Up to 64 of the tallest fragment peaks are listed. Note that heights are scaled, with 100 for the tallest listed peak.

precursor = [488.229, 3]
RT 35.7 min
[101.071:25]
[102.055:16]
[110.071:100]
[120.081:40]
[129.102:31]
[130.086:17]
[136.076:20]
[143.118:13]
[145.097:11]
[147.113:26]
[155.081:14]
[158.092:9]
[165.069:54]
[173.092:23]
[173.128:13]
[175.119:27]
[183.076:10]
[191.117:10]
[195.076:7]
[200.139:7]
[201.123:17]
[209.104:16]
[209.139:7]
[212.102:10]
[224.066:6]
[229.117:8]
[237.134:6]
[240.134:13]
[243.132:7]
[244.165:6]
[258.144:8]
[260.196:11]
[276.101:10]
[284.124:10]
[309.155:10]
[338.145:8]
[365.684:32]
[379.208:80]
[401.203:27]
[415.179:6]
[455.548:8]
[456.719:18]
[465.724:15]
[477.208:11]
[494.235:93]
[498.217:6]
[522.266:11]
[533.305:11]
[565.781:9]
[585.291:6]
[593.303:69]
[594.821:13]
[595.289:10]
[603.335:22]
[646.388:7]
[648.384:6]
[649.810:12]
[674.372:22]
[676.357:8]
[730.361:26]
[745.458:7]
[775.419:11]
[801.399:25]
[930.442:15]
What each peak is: y1 (175.12); y3 (379.21); y4 (494.24); y5 (593.30); y6 (730.36); y6++ (365.68); y7 (801.40); y7++ (401.20); y8 (930.44); y8++ (465.72); y9++ (522.27); y10++ (565.78); b2 (276.10); y1-NH3 (158.09); y4-NH3 (477.21); y8-H2O++ (456.72); y11-H2O++ (585.29); y12-NH3++ (649.81); b2-CH4SO (212.10); int SL-CO (173.13); int SL (201.12); int AH (209.10); int HV-CO (209.14); int HV (237.13); int GSL-H2O (240.13); int LE (243.13); int GSL (258.14); int EAH (338.15); imm Q (101.07); imm E (102.06); imm H (110.07); imm F (120.08)
Sequences that fit:
  M[Oxidation]QGSLEAHVN[Deamidated]GFR | firm
Matched intensity: 64%; Backbone bonds with an ion: 10 of 12; Source protein: FACT complex subunit SPT16 (SUPT16H, Q9Y5B9); Location: 676-688; Protein's organism: Homo sapiens; Observed mass: 1461.665 Da; Order not fixed by the main ion series: M1-Q2, G11-F12

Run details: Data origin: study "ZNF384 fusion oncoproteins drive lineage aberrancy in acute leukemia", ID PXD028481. Sample source (organism): Homo sapiens. Recorded for this sample: extract: RIME chromatin immunoprecipitation. Digestion of the proteins employed trypsin. Instrument: Q Exactive, HCD.